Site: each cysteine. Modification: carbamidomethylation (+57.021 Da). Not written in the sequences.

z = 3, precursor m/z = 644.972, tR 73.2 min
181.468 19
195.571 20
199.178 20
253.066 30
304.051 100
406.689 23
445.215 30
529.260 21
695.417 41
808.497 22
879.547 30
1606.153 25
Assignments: 695.42 [y(6)], 808.50 [y(7)], 879.55 [y(8)]
Suggested sequence: DGM[+15.9949]LDDDEFALANHLIK, 60%
Measured neutral mass: 1931.894 Da

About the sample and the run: Digest: trypsin. Acquisition instrument: Q Exactive HF.